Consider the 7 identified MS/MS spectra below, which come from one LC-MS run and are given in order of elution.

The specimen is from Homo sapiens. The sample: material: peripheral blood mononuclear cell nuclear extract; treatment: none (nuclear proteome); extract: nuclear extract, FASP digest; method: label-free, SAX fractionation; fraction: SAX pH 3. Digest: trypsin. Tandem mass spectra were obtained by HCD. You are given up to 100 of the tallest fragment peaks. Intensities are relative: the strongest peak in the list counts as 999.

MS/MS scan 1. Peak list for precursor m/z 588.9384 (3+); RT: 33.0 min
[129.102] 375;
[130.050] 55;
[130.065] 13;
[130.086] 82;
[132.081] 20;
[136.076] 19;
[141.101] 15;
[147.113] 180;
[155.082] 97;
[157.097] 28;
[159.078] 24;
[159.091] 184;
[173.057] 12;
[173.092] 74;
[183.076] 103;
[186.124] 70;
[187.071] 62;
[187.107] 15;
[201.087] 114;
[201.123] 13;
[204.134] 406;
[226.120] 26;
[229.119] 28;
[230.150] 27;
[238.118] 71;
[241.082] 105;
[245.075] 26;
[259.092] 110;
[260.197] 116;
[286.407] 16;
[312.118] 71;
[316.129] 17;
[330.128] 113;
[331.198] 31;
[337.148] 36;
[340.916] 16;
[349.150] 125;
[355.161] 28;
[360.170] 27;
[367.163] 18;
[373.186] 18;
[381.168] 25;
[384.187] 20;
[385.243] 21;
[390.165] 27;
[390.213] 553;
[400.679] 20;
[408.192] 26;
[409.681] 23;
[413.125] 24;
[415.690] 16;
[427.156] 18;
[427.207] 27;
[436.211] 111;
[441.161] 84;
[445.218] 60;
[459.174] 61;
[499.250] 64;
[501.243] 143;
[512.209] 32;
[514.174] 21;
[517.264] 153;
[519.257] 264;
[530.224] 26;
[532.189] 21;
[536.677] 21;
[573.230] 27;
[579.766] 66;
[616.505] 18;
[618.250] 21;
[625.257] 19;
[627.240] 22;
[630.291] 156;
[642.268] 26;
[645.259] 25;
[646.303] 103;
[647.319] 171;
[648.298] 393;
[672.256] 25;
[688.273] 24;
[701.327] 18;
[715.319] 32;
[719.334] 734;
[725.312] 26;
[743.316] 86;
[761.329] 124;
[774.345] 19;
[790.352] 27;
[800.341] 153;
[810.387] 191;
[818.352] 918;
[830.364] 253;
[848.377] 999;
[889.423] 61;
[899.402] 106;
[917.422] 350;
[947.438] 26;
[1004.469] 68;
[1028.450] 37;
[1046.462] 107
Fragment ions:
- 147.11: y1
- 204.13: y2
- 390.21: y3
- 519.26: y4
- 648.30: y5
- 719.33: y6
- 360.17: y6++
- 848.38: y7
- 947.44: y8
- 1004.47: y9
- 230.15: b2
- 331.20: b3
- 517.26: b5
- 646.30: b6
- 761.33: b7
- 381.17: b7++
- 818.35: b8
- 409.68: b8++
- 917.42: b9
- 1046.46: b10
- 129.10: y1-H2O
- 130.09: y1-NH3
- 186.12: y2-H2O
- 187.11: y2-NH3
- 373.19: y3-NH3
- 501.24: y4-H2O
- 630.29: y5-H2O
- 701.33: y6-H2O
- 830.36: y7-H2O
- 415.69: y7-H2O++
- 157.10: b3-H2O++
- 499.25: b5-H2O
- 743.32: b7-H2O
- 800.34: b8-H2O
- 400.68: b8-H2O++
- 899.40: b9-H2O
- 1028.45: b10-H2O
- 790.35: a8
- 889.42: a9
- 173.06: internal-N[+0.9840]G
- 173.09: internal-EA-CO
- 183.08: internal-EA-H2O
- 187.07: internal-GE
- 201.09: internal-EA
- 201.12: internal-VE-CO
- 229.12: internal-VE
- 241.08: internal-EE-H2O
- 245.08: internal-EN[+0.9840]
- 259.09: internal-EE
- 312.12: internal-EAE-H2O
- 316.13: internal-EW
- 330.13: internal-EAE
- 459.17: internal-EAEE
- 159.09: imm. W
Likeliest peptide: KTTGEEN[+0.9840]GVEAEEWGK (prob. 99%)

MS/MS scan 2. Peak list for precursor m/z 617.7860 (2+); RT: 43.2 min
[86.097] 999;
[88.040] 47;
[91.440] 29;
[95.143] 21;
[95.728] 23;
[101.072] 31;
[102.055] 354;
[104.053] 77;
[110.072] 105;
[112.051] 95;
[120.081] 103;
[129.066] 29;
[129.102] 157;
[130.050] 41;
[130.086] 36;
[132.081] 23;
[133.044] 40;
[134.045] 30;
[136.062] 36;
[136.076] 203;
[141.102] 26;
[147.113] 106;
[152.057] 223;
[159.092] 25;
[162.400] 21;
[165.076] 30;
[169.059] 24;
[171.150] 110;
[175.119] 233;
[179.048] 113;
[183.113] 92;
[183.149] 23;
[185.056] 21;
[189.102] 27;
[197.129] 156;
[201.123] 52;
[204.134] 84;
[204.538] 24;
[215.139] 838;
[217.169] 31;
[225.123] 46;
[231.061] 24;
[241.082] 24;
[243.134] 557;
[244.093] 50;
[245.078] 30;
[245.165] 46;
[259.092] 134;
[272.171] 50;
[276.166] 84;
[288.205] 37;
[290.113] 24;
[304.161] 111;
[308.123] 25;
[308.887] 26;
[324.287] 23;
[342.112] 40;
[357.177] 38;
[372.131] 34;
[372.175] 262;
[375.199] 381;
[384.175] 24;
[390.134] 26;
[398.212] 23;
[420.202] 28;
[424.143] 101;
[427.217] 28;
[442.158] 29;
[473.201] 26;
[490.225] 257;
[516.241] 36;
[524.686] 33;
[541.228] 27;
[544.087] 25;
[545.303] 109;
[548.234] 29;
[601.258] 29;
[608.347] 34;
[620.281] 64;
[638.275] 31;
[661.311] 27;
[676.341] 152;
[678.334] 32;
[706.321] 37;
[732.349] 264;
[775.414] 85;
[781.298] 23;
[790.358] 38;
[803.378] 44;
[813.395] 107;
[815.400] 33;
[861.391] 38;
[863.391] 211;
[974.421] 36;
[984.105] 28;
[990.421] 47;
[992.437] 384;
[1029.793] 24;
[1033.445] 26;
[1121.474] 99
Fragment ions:
- 175.12: y1
- 304.16: y2
- 375.20: y3
- 490.23: y4
- 732.35: y6
- 863.39: y7
- 992.44: y8
- 1121.47: y9
- 243.13: b2
- 372.18: b3
- 473.20: y4-NH3
- 601.26: y5-H2O
- 974.42: y8-H2O
- 225.12: b2-H2O
- 215.14: a2
- 241.08: internal-EE-H2O
- 245.08: internal-EN[+0.9840]
- 259.09: internal-EE
- 390.13: internal-EEM
- 86.10: imm. L/I
- 102.06: imm. E
- 104.05: imm. M
Likeliest peptide: IEEMLEN[+0.9840]AER (prob. 99%)

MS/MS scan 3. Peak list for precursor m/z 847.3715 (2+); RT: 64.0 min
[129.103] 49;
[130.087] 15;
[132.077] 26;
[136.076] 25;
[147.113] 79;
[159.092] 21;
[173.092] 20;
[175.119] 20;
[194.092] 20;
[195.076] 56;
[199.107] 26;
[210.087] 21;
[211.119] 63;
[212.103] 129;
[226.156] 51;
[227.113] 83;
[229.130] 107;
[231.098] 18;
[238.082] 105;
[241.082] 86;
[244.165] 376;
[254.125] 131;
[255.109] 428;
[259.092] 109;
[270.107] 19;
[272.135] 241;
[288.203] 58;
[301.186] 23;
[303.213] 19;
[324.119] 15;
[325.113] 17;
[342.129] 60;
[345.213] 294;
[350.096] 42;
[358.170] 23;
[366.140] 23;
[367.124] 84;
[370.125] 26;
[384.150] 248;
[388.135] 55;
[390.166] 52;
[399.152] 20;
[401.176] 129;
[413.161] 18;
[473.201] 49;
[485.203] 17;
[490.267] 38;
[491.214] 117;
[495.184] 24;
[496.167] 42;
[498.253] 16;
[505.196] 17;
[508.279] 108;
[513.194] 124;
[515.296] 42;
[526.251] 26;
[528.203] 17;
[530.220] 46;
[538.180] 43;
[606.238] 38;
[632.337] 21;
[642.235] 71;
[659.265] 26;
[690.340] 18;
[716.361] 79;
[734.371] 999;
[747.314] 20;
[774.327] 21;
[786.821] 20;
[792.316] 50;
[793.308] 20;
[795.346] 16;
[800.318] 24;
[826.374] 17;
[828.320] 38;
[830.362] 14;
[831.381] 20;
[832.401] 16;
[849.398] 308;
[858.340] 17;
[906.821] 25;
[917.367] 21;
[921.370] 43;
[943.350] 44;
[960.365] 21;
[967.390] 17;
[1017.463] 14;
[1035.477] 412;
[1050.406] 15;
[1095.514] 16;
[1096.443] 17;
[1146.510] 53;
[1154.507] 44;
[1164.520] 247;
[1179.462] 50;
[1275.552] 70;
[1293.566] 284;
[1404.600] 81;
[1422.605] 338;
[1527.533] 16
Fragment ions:
- 147.11: y1
- 244.17: y2
- 345.21: y3
- 508.28: y4
- 734.37: y6
- 849.40: y7
- 1035.48: y8
- 1164.52: y9
- 1293.57: y10
- 1422.61: y11
- 272.14: b2
- 401.18: b3
- 530.22: b4
- 659.27: b5
- 960.37: b7
- 129.10: y1-H2O
- 130.09: y1-NH3
- 226.16: y2-H2O
- 490.27: y4-H2O
- 716.36: y6-H2O
- 831.38: y7-H2O
- 1017.46: y8-H2O
- 1146.51: y9-H2O
- 1275.55: y10-H2O
- 1404.60: y11-H2O
- 254.13: b2-H2O
- 255.11: b2-NH3
- 384.15: b3-NH3
- 513.19: b4-NH3
- 642.24: b5-NH3
- 828.32: b6-NH3
- 943.35: b7-NH3
- 199.11: internal-TP
- 231.10: internal-EE-CO
- 241.08: internal-EE-H2O
- 259.09: internal-EE
- 324.12: internal-DPE-H2O
- 342.13: internal-DPE
- 370.13: internal-EEE-H2O
- 388.14: internal-EEE
- 390.17: internal-PEY
- 491.21: internal-PEYT
- 505.20: internal-DPEY
- 136.08: imm. Y
- 159.09: imm. W
Likeliest peptide: NR[+0.9840]EEEWDPEYTPK (prob. 99%)

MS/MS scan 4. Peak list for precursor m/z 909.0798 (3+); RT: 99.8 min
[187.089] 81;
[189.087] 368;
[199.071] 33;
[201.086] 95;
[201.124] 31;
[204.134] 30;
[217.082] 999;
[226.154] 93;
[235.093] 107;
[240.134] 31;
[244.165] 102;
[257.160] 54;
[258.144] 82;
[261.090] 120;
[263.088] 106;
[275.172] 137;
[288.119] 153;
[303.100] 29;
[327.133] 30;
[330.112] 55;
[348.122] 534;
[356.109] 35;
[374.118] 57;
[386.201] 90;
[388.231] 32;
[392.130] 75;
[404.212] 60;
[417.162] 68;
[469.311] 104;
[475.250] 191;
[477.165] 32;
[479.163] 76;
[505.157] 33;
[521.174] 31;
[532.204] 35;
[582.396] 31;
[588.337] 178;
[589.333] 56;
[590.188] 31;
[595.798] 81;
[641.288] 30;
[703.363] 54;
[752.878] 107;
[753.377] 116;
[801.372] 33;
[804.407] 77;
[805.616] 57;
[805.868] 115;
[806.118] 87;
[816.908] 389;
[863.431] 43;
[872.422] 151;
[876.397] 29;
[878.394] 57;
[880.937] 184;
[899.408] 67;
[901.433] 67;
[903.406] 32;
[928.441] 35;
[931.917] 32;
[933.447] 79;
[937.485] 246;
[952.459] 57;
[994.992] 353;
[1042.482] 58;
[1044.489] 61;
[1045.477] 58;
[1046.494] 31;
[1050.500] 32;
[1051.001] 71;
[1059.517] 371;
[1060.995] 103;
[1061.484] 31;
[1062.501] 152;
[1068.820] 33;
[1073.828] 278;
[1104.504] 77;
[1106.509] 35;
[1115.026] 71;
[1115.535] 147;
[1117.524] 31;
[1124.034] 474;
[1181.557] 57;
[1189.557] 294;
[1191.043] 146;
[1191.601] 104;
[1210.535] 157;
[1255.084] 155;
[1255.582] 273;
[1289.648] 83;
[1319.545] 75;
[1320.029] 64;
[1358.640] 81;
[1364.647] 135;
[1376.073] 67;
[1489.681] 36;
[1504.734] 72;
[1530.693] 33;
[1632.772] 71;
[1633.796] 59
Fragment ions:
- 275.17: y2
- 404.21: y3
- 475.25: y4
- 588.34: y5
- 703.36: y6
- 804.41: y7
- 933.45: y8
- 1062.50: y9
- 595.80: y10++
- 1289.65: y11
- 1504.73: y13
- 752.88: y13++
- 816.91: y15++
- 880.94: y16++
- 937.49: y17++
- 994.99: y18++
- 1059.52: y19++
- 1124.03: y20++
- 1189.56: y21++
- 1255.08: y22++
- 217.08: b2
- 348.12: b3
- 479.16: b4
- 257.16: y2-H2O
- 258.14: y2-NH3
- 386.20: y3-H2O
- 1044.49: y9-H2O
- 1045.48: y9-NH3
- 872.42: y16-NH3++
- 1050.50: y19-H2O++
- 1051.00: y19-NH3++
- 1115.03: y20-H2O++
- 1115.54: y20-NH3++
- 199.07: b2-H2O
- 330.11: b3-H2O
- 590.19: b5-H2O
- 189.09: a2
- 903.41: precursor-NH3+++
- 201.09: internal-AE
- 235.09: internal-MM-CO
- 261.09: internal-EM
- 263.09: internal-MM
- 356.11: internal-EED-H2O
- 374.12: internal-EED
- 392.13: internal-EMM
- 505.16: internal-MEED
- 521.17: internal-EMME
- 753.38: y13++ isotope
- 1255.58: y22++ isotope
Likeliest peptide: SEMMEEDLQGASQVKEETDIAEQK (prob. 99%)

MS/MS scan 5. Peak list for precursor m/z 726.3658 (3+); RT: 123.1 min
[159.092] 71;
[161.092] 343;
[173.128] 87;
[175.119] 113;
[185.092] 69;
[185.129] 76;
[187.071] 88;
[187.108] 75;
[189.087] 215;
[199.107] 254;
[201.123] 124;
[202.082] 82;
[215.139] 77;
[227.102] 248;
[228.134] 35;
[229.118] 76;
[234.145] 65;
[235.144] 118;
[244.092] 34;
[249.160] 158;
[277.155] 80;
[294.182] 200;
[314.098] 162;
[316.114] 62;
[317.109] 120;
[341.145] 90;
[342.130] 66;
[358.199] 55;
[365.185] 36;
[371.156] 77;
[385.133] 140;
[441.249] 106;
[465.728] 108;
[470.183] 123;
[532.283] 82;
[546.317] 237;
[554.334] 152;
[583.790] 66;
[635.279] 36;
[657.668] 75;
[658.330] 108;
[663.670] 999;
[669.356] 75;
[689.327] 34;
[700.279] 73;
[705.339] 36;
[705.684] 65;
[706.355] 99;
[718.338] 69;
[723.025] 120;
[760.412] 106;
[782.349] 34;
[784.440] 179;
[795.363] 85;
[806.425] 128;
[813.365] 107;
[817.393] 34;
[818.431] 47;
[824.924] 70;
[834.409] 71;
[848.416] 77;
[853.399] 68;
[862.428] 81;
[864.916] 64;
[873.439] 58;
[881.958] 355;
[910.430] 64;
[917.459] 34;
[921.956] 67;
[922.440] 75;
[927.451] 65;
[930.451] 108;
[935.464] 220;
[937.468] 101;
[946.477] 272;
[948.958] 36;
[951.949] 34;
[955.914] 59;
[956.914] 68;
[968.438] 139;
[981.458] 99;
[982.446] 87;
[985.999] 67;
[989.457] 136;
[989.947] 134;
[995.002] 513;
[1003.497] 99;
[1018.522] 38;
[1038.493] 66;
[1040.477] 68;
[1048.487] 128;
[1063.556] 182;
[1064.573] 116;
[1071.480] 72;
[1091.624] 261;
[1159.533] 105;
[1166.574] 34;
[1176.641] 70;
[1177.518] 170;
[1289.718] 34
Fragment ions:
- 294.18: y2
- 441.25: y3
- 554.33: y4
- 669.36: y5
- 806.43: y6
- 935.46: y7
- 1063.56: y8
- 532.28: y8++
- 1176.64: y9
- 1289.72: y10
- 760.41: y12++
- 824.92: y13++
- 881.96: y14++
- 946.48: y15++
- 995.00: y16++
- 663.67: y16+++
- 189.09: b2
- 277.16: y2-NH3
- 917.46: y7-H2O
- 873.44: y14-NH3++
- 937.47: y15-H2O++
- 986.00: y16-H2O++
- 161.09: a2
- 341.15: internal-PEN
- 700.28: internal-PENETE
Likeliest peptide: TSPENETELIKEHDLFFK (prob. 99%)

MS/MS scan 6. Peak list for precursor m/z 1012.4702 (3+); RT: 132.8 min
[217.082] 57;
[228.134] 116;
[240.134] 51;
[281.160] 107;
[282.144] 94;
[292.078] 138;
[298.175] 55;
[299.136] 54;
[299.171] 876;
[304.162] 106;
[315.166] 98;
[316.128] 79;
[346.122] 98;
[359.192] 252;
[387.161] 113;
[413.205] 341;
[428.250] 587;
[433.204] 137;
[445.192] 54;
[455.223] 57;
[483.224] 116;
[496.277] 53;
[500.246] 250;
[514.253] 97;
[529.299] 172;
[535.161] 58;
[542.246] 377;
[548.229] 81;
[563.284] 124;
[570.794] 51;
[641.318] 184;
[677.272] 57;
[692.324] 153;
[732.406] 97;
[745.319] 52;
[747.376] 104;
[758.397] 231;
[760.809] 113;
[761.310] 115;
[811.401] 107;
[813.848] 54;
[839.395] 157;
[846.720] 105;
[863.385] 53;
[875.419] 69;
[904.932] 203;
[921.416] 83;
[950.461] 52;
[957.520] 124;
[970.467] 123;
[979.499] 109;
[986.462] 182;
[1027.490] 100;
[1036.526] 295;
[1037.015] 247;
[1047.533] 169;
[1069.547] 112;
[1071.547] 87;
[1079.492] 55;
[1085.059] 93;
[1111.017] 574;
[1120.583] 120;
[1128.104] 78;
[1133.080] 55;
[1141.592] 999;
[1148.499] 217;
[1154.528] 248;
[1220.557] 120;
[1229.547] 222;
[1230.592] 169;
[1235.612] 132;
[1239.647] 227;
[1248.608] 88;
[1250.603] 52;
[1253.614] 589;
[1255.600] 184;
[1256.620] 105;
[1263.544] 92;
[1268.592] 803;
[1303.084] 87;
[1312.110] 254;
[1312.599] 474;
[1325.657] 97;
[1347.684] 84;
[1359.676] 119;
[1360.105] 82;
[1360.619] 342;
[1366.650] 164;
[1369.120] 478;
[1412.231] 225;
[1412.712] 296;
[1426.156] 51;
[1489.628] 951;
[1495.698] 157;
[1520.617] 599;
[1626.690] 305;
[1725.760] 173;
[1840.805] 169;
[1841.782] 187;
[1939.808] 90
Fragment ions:
- 304.16: y2
- 433.20: y3
- 548.23: y4
- 677.27: y5
- 1148.50: y9
- 1263.54: y10
- 1489.63: y12
- 745.32: y12++
- 1626.69: y13
- 813.85: y13++
- 1725.76: y14
- 863.39: y14++
- 1840.81: y15
- 1111.02: y19++
- 1154.53: y20++
- 1268.59: y22++
- 1312.11: y23++
- 1369.12: y24++
- 299.17: b3
- 500.25: b5
- 1303.08: y23-H2O++
- 1360.11: y24-H2O++
- 1360.62: y24-NH3++
- 281.16: b3-H2O
- 282.14: b3-NH3
- 483.22: b5-NH3
- 986.46: b19-NH3++
- 299.14: internal-NSP
- 315.17: internal-INS
- 346.12: internal-EDT
- 496.28: internal-PALVD
Likeliest peptide: NAINSPMSPALVDVHPEDTQLEEN[+0.9840]EER (prob. 99%)

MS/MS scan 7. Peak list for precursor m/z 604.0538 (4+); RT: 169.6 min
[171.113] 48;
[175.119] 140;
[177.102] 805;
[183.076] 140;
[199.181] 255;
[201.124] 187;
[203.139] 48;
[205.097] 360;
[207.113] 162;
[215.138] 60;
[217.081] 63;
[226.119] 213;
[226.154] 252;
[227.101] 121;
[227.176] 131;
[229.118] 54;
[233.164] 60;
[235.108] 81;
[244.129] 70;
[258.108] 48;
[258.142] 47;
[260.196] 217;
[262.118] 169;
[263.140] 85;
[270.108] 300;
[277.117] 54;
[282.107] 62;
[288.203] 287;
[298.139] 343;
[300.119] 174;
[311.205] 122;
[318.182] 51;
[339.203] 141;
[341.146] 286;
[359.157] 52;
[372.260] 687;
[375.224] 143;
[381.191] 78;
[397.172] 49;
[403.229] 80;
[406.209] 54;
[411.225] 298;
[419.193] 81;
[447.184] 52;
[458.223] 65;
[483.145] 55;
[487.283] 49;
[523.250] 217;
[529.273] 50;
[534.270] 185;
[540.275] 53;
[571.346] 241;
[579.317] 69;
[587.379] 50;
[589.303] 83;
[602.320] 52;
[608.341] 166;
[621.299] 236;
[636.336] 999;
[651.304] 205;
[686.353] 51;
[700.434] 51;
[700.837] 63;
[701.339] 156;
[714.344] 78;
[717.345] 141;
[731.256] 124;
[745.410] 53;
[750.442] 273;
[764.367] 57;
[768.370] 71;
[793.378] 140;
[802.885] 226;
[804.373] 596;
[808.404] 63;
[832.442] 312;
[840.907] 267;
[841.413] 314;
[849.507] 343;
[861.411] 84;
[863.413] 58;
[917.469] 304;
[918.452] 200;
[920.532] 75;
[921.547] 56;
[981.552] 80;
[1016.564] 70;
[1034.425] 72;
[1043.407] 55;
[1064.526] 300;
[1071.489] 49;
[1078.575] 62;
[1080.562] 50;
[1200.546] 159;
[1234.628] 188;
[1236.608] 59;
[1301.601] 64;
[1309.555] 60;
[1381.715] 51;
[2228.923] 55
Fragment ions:
- 372.26: y3
- 487.28: y4
- 602.32: y5
- 717.35: y6
- 804.37: y7
- 1064.53: y9
- 589.30: y10++
- 1234.63: y11
- 1381.72: y12
- 840.91: y15++
- 411.23: b4
- 579.32: b6
- 636.34: b7
- 917.47: b10
- 1236.61: b13
- 608.34: a7
- 226.12: internal-PAG
- 282.11: internal-PSD-H2O
- 298.14: internal-PEA
- 300.12: internal-PSD
- 318.18: internal-FGL
- 397.17: internal-PPSD
- 447.18: internal-PSDF
- 523.25: internal-PEAPAG
- 841.41: y15++ isotope
Likeliest peptide: IPEAPAGPPSDFGLFLSDDDPKK (prob. 99%)